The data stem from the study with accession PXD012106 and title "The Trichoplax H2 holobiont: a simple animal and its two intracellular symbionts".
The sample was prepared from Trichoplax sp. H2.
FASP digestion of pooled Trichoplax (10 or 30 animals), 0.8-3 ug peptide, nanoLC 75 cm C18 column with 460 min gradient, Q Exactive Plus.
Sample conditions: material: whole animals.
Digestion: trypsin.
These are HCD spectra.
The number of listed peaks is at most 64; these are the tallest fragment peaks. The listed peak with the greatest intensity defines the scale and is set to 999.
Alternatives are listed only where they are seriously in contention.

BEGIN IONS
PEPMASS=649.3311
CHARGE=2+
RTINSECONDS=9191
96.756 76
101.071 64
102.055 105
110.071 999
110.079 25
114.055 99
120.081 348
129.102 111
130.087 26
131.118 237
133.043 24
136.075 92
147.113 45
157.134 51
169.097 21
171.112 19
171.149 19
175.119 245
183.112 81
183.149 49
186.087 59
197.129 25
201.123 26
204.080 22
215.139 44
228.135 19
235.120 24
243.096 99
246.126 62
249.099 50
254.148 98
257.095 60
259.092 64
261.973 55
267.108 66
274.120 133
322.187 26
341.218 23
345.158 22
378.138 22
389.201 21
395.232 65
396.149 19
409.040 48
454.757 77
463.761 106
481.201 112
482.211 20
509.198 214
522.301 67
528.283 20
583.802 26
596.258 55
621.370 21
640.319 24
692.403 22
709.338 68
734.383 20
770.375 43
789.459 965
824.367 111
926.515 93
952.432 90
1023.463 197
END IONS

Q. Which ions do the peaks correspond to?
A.
175.119 y1
322.187 y2
522.301 y4
621.370 y5
692.403 y6
789.459 y7
395.232 y7^2+
926.515 y8
463.761 y8^2+
528.283 y9^2+
114.055 b1
243.096 b2
509.198 b4
454.757 y8-H2O^2+
583.802 y10-H2O^2+
481.201 a4
640.319 prec-H2O^2+
169.097 int. PA
171.112 int. AV
183.112 int. VT-H2O
201.123 int. VT
235.120 int. HP
249.099 int. EH-H2O
259.092 int. EE
267.108 int. EH
378.138 int. EEH-H2O
396.149 int. EEH
102.055 Imm-E
110.071 Imm-H
120.081 Imm-F

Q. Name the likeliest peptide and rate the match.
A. [Acetyl]-AEEHPAVTVFR
P(correct): 99%

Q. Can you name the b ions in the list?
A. b1, b2 and b4.

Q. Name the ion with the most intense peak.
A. m/z 110.071: Imm-H, the immonium ion of histidine.